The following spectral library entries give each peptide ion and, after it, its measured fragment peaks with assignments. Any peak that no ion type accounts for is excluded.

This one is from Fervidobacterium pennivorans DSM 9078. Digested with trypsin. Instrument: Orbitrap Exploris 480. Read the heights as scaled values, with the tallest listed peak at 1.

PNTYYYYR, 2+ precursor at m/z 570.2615
136.08 0.376 = Imm-Y
158.09 0.065 = y1-NH3
175.12 0.381 = y1
184.11 0.240 = a2
195.08 0.062 = b2-NH3
212.10 0.693 = b2
216.10 0.082 = internal NT
237.12 0.062 = internal TY-CO
265.12 0.055 = internal TY
295.14 0.091 = b3-H2O
296.12 0.040 = b3-NH3
299.14 0.121 = internal YY-CO
313.15 0.205 = b3
321.16 0.157 = y2-NH3
327.13 0.114 = internal YY
338.18 0.133 = y2
379.16 0.041 = internal NTY
428.18 0.057 = internal TYY
484.22 0.098 = y3-NH3
501.25 0.320 = y3
647.28 0.060 = y4-NH3
664.31 0.764 = y4
827.37 0.538 = y5
910.40 0.058 = y6-H2O
1024.45 0.186 = y7-H2O
1025.44 0.339 = y7-NH3
1042.46 1.000 = y7
Certainty: very strong, 99%

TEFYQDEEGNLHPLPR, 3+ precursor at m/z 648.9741
120.08 0.688 = Imm-F
136.08 0.888 = Imm-Y
175.12 0.357 = y1
203.10 0.742 = a2
231.10 0.939 = b2
272.17 0.228 = y2
378.17 0.196 = b3
482.31 1.000 = y4
619.37 0.336 = y5
638.81 0.246 = y11^2
693.85 0.143 = y12-H2O^2
694.34 0.340 = y12-NH3^2
702.84 0.124 = y12^2
784.38 0.131 = y13^2
784.88 0.158 = y13^2 13C
903.51 0.263 = y8
1032.56 0.175 = y9
1276.63 0.232 = y11
Certainty: very strong, 99%

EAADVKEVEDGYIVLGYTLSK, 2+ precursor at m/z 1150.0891
129.10 0.751 = y1-H2O
136.08 0.315 = Imm-Y
147.11 0.187 = y1
201.09 0.204 = b2
228.17 0.175 = internal VK
229.12 0.155 = internal EV
234.14 0.585 = y2
254.11 0.126 = b3-H2O
347.23 0.321 = y3
357.21 0.118 = internal VKE
369.14 0.593 = b4-H2O
387.15 0.761 = b4
448.28 0.563 = y4
458.22 0.314 = a5
486.22 0.443 = b5
611.34 0.255 = y5
614.31 0.152 = b6
653.79 0.152 = b12^2
668.36 1.000 = y6
710.33 0.177 = b13^2
725.35 0.387 = b7-H2O
743.36 0.596 = b7
781.44 0.729 = y7
842.42 0.389 = b8
880.51 0.522 = y8
907.48 0.322 = y16^2
957.02 0.202 = y17^2
971.47 0.142 = b9
993.60 0.210 = y9
1033.52 0.172 = b19^2
1086.50 0.257 = b10
1141.09 0.330 = prec-H2O^2
1213.68 0.538 = y11
1288.57 0.112 = b12-H2O
1306.58 0.300 = b12
1328.72 0.354 = y12
1419.66 0.229 = b13
1457.75 0.649 = y13
1518.73 0.220 = b14
1556.82 0.506 = y14
1667.86 0.113 = y15-H2O
1685.87 0.599 = y15
1813.97 0.359 = y16
Certainty: very strong, 99%

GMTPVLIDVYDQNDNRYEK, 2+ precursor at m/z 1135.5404
147.11 0.080 = y1
161.07 0.129 = a2
169.13 0.331 = internal PV-CO
189.07 0.233 = b2
197.13 0.501 = internal PV
272.11 0.076 = b3-H2O
290.12 0.259 = b3
298.18 0.153 = internal TPV
310.21 0.572 = internal PVL
342.20 0.059 = internal LID
411.26 0.110 = internal TPVL
423.30 0.131 = internal PVLI
468.23 0.099 = b5-H2O
486.24 0.160 = b5
538.32 0.254 = internal PVLID
571.33 0.070 = a6
581.31 0.224 = b6-H2O
599.32 0.252 = b6
637.39 0.067 = internal PVLIDV
694.39 0.096 = b7-H2O
709.36 0.321 = y5
712.41 0.077 = b7
824.39 0.072 = y6
836.39 0.071 = y13^2
892.93 0.227 = y14^2
938.43 0.138 = y7
982.47 0.076 = y16-NH3^2
990.99 0.533 = y16^2
1041.51 0.099 = y17^2
1049.47 0.125 = y8-NH3
1066.49 0.567 = y8
1126.55 0.095 = prec-H2O^2
1127.03 0.066 = prec-NH3^2
1127.53 0.101 = prec-NH3^2 13C
1181.51 0.335 = y9
1327.57 0.086 = y10-NH3
1344.58 0.631 = y10
1426.64 0.088 = y11-NH3
1443.65 0.464 = y11
1541.67 0.142 = y12-NH3
1558.68 1.000 = y12
1654.75 0.080 = y13-NH3
1671.77 0.650 = y13
1784.84 0.372 = y14
1980.96 0.195 = y16
Certainty: very strong, 99%

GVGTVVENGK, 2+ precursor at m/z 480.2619
129.10 1.000 = a2
130.09 0.061 = y1-NH3
147.11 0.195 = y1
157.10 0.095 = b2
186.12 0.132 = a3
187.11 0.053 = y2-NH3
204.13 0.681 = y2
318.18 0.073 = y3
447.22 0.057 = y4
546.29 0.091 = y5
645.36 0.068 = y6
803.42 0.148 = y8
Certainty: very strong, 99%